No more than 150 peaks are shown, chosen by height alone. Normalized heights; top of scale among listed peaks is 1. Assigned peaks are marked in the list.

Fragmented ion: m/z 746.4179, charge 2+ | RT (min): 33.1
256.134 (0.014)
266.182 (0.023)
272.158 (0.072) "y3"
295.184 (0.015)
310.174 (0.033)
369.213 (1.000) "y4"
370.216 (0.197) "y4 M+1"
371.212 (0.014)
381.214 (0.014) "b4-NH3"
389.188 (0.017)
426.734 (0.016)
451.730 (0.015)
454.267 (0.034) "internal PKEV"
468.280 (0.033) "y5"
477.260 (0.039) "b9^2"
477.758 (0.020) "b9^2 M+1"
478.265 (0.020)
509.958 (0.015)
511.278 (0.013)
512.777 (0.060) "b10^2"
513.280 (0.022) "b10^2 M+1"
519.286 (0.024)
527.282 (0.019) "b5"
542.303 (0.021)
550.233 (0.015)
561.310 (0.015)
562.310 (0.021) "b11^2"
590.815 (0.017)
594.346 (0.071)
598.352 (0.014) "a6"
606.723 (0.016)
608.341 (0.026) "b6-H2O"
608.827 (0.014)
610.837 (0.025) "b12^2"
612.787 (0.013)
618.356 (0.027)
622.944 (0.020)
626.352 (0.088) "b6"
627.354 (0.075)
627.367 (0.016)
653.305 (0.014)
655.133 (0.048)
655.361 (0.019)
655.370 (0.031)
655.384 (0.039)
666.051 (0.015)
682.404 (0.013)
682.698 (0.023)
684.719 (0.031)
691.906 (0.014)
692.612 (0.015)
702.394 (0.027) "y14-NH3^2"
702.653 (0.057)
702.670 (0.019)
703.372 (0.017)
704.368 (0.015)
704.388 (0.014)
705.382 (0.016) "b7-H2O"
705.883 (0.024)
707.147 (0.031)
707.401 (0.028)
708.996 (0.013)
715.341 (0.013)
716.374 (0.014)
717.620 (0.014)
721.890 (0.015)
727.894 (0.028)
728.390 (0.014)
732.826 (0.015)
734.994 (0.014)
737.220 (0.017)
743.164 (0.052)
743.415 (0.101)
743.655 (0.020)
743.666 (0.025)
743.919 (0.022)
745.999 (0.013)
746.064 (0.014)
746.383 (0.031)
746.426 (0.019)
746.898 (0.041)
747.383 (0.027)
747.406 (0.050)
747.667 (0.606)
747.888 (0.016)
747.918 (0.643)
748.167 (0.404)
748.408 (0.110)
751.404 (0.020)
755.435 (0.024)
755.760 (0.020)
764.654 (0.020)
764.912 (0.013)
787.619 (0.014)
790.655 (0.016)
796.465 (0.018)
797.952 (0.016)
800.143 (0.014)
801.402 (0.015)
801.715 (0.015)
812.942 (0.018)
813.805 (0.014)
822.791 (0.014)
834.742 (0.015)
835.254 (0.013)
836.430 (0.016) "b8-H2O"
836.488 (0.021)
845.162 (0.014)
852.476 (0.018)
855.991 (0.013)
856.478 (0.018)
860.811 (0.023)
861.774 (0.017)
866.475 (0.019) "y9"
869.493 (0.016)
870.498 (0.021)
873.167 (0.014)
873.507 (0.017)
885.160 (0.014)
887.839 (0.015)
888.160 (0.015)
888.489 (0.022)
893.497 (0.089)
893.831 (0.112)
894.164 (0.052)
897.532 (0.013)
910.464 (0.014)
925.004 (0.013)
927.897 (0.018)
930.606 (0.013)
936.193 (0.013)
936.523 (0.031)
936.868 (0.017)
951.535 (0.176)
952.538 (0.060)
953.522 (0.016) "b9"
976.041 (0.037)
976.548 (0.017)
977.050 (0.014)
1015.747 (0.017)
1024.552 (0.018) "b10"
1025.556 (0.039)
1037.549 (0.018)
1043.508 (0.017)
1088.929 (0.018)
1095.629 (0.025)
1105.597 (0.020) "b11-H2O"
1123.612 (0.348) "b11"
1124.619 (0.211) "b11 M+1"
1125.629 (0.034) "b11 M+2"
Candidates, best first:
  ATPKEVPMVAVPPVG - 90%
Chemical formula: C68H114N16O19S; Mass error: +3.1 ppm; Explained intensity: 34%; Precursor neutral mass: 1490.821 Da; Order not fixed by the main ion series: A1-E5, P7-V9, P13-G15

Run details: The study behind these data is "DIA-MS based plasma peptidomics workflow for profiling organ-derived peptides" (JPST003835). Sample from Mus musculus. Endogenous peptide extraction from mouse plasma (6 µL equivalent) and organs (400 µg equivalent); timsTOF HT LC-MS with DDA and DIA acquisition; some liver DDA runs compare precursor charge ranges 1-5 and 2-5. Conditions of this sample: material: pancreas; extract: endogenous peptide extract. Digestion enzyme: none used. Analysis was carried out on timsTOF HT.